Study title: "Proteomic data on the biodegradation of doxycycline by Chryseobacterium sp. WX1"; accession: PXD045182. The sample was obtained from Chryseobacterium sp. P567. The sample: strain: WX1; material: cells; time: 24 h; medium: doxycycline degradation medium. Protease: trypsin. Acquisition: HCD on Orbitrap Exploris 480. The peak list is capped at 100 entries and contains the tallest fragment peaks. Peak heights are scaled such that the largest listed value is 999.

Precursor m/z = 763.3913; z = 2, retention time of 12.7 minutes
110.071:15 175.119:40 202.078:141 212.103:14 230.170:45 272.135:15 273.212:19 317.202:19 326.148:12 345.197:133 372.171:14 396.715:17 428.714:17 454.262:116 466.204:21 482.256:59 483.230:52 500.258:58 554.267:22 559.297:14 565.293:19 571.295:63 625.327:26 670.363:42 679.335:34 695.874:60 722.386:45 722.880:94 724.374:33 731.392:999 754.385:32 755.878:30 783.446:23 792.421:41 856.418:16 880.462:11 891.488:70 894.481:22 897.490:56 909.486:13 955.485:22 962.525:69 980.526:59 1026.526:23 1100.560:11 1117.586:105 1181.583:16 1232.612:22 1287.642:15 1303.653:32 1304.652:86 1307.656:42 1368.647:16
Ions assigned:
- 175.119: y1 +R
- 500.258: y4 +PNN
- 571.295: y5 +A
- 670.363: y6 +V
- 783.446: y7 +L
- 897.490: y8 +N
- 1181.583: y10 +HM[+15.9949]
- 345.197: b1 +[+229.1629]-D
- 482.256: b2 +H
- 856.418: b5 +M[+15.9949]NL
- 428.714: b5^2
- 955.485: b6 +V
- 1026.526: b7 +A
- 272.135: y2-NH3
- 483.230: y4-NH3
- 554.267: y5-NH3
- 880.462: y8-NH3
- 980.526: y9-CH4SO
- 1117.586: y10-CH4SO
- 565.293: b3-CH4SO
- 679.335: b4-CH4SO
- 792.421: b5-CH4SO
- 891.488: b6-CH4SO
- 962.525: b7-CH4SO
- 317.202: a1
- 454.262: a2
- 731.392: prec-CH4SO^2
- 754.385: prec-H2O^2
- 326.148: internal PNN
- 110.071: imm(H)
- 230.170: cleaved tag
Call: [+229.1629]-DHM[+15.9949]NLVAPNNR, 99%
Calculated mass: 1524.7670 Da
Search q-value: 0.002
Measured neutral mass: 1524.768 Da
Order not fixed by the main ion series: P8-N10